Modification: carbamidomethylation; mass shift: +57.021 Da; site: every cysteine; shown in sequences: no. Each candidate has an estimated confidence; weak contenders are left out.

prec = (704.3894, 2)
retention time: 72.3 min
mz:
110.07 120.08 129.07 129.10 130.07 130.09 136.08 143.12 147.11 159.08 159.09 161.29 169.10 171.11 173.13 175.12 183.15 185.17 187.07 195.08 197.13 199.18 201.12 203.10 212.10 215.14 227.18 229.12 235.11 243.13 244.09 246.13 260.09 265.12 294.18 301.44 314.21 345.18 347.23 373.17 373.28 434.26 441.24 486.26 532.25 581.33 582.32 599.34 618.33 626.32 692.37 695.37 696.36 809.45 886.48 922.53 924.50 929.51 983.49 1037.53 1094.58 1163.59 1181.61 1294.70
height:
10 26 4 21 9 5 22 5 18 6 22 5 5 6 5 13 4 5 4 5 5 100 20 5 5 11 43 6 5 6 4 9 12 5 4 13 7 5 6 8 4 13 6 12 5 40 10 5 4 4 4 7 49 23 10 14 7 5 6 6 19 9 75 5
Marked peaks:
Imm-F: 120.08
y1-H2O: 129.10
y1-NH3: 130.09
y1: 147.11
internal-LS-CO: 173.13
a2: 199.18
internal-LS: 201.12
b2: 227.18
internal-DL: 229.12
internal-FS: 235.11
internal-SGD: 260.09
b3: 314.21
y3: 347.23
internal-LSGD: 373.17
y4: 434.26
b5: 486.26
y5: 581.33
b6: 599.34
y6: 696.36
y7: 809.45
y8: 922.53
y10: 1094.58
y11-H2O: 1163.59
y11: 1181.61
y12: 1294.70
Shortlist:
* LLSGDLLN(deam)FSSLK (99%)
Mods: deamidation on N8
Molecular formula: C64H106N14O21
Explained intensity: 66%
Bond coverage: 10 of 12
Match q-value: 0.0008
Protein: Glutathione peroxidase (gpx1a, A0A8M1N370)
Species: Danio rerio
Residues the ladder does not order: G4-D5, S11-L12

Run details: Source species: Danio rerio. Recorded for this sample: material: gastrointestinal tract. Proteolysis was carried out with trypsin. Tandem mass spectra were obtained on Q Exactive HF by means of HCD fragmentation.